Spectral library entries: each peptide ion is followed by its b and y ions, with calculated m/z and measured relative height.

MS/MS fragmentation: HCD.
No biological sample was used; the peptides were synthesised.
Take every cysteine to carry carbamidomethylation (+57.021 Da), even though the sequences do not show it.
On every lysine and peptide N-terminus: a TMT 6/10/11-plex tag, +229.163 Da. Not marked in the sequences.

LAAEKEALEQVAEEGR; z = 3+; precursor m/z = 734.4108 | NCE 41
175.119 47 y1
232.140 100 y2
343.254 71 b1
361.183 52 y3
414.291 48 b2
485.328 25 b3
486.318 22 b5 2+
490.226 11 y4
550.839 52 b6 2+
561.263 26 y5
586.358 63 b7 2+
614.371 27 b4
642.900 36 b8 2+
660.331 15 y6
707.421 49 b9 2+
771.451 42 b10 2+
788.390 22 y7
794.431 9 y12 2+
820.985 9 b11 2+
856.503 5 b12 2+
858.952 3 y13 2+
894.470 7 y14 2+
917.432 14 y8
921.025 3 b13 2+
929.989 13 y15 2+
985.546 2 b14 2+
1014.057 6 b15 2+
1030.516 12 y9
1100.672 3 b6
1101.553 19 y10
1171.709 2 b7
1230.596 10 y11
1284.793 1 b8
1413.835 2 b9
1587.854 1 y12

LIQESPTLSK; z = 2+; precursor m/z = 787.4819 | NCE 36
343.254 100 b1
376.276 26 y1
456.338 64 b2
463.308 41 y2
576.392 18 y3
584.397 39 b3
677.440 6 y4
713.440 58 b4
774.492 84 y5
800.472 49 b5
861.524 50 y6
990.567 29 y7
998.572 12 b7
1111.656 11 b8
1118.625 32 y8
1198.688 7 b9
1231.710 31 y9

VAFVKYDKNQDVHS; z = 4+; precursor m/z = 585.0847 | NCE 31
243.109 15 y2
329.239 1 b1
342.177 12 y3
502.339 4 b5 2+
528.785 2 y7 2+
547.011 3 b8 3+
547.344 4 b3
627.712 3 b10 3+
641.384 5 b7 2+
666.054 100 b11 3+
670.367 1 y13 3+
699.077 56 b12 3+

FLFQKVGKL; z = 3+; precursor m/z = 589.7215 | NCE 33
377.239 57 b1
490.323 43 b2
501.857 29 y5 2+
546.381 86 y3
561.857 57 b5 2+
565.887 29 y6 2+
611.392 71 b6 2+
637.391 14 b3
639.421 57 y7 2+
645.450 43 y4
695.963 100 y8 2+

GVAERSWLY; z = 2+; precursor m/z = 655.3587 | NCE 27
182.081 9 y1
287.192 9 b1
295.165 13 y2
371.724 37 b5 2+
386.260 17 b2
415.240 15 b6 2+
457.297 12 b3
508.280 26 b7 2+
564.822 100 b8 2+
586.340 30 b4
724.378 18 y5
924.457 18 y7
1023.526 9 y8

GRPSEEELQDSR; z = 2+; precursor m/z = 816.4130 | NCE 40
175.119 15 y1
262.151 100 y2
287.192 3 b1
377.178 3 y3
443.235 1 b6 2+
443.293 11 b2
505.237 1 y4
507.756 8 b7 2+
564.298 3 b8 2+
618.321 7 y5
628.328 4 b9 2+
685.841 10 b10 2+
729.357 3 b11 2+
747.363 4 y6
756.420 3 b5
876.406 4 y7
885.463 4 b6
1005.448 1 y8
1014.505 8 b7
1092.480 2 y9
1127.589 3 b8
1189.533 17 y10
1255.648 3 b9
1370.675 22 b10

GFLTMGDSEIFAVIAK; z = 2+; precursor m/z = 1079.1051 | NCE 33
287.192 18 b1
376.276 90 y1
434.260 49 b2
447.313 100 y2
547.344 56 b3
560.397 79 y3
648.392 52 b4
659.465 33 y4
730.502 27 y5
779.432 29 b5
836.454 11 b6
877.571 32 y6
951.481 59 b7
990.655 13 y7
1038.513 7 b8
1119.698 5 y8
1167.555 29 b9
1206.729 28 y9
1280.639 18 b10
1321.756 5 y10
1378.778 14 y11
1427.708 9 b11
1498.745 11 b12
1509.818 8 y12
1597.813 8 b13
1610.866 6 y13
1710.897 3 b14
1723.950 1 y14
1781.935 2 b15

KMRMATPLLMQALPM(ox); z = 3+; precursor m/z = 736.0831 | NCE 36
166.053 20 y1
263.106 100 y2
376.190 3 y3
587.428 1 b1
589.351 4 b6 2+
694.420 26 b8 2+
750.962 42 b9 2+
816.482 30 b10 2+
880.511 47 b11 2+
916.030 27 b12 2+
972.572 3 b13 2+

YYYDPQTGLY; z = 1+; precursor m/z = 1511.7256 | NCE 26
393.234 3 b1
556.297 5 b2
678.346 7 y6
719.360 9 b3
793.373 1 y7
834.387 100 b4
931.440 2 b5
1059.499 9 b6
1119.499 1 y9
1160.546 8 b7
1217.568 7 b8
1330.652 17 b9

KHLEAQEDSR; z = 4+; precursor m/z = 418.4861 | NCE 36
175.119 21 y1
242.167 5 b2 3+
262.151 51 y2
279.862 2 b3 3+
294.218 13 b1 2+
322.876 6 b4 3+
346.555 3 b5 3+
362.747 100 b2 2+
377.178 12 y3
419.289 30 b3 2+
483.810 34 b4 2+
506.221 16 y4
519.329 12 b5 2+
583.358 3 b6 2+
587.428 5 b1
634.279 5 y5
705.316 5 y6
834.359 2 y7

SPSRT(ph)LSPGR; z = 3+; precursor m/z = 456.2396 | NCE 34
165.100 7 y3 2+
175.119 50 y1
317.202 22 b1
329.193 100 y3
414.255 9 b2
416.225 61 y4
419.705 30 b5 2+
501.287 19 b3
519.763 11 b7 2+
529.309 62 y5
596.800 7 b9 2+

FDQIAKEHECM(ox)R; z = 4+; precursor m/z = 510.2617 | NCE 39
175.119 12 y1
322.154 1 y2
374.647 6 y5 2+
377.239 14 b1
435.880 1 y8 3+
473.574 1 y9 3+
476.606 9 b8 3+
482.185 6 y3
492.266 88 b2
519.621 9 b9 3+
572.964 2 b10 3+
581.355 36 b6 2+
611.228 11 y4
617.797 7 y7 2+
620.324 100 b3
645.877 45 b7 2+
653.316 9 y8 2+
709.858 2 y9 2+
714.406 3 b8 2+
733.408 15 b4
748.286 4 y5
778.927 1 b9 2+
804.445 4 b5
831.401 2 y11 2+
877.329 1 y6

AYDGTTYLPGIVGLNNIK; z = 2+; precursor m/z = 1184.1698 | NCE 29
301.207 8 b1
376.276 20 y1
464.271 7 b2
489.360 6 y2
579.298 45 b3
603.403 7 y3
627.393 2 y10 2+
636.319 4 b4
717.446 12 y4
737.367 9 b5
830.530 4 y5
838.414 16 b6
887.551 24 y6
986.620 17 y7
1001.478 35 b7
1099.704 3 y8
1114.562 89 b8
1156.725 5 y9
1211.615 2 b9
1253.778 100 y10
1268.636 5 b10
1366.862 16 y11
1381.720 11 b11
1480.788 10 b12
1529.925 8 y12
1537.810 2 b13
1630.973 6 y13
1650.894 4 b14
1732.021 2 y14
1764.937 2 b15
1789.042 17 y15
1878.980 2 b16
1904.069 3 y16
1992.064 4 b17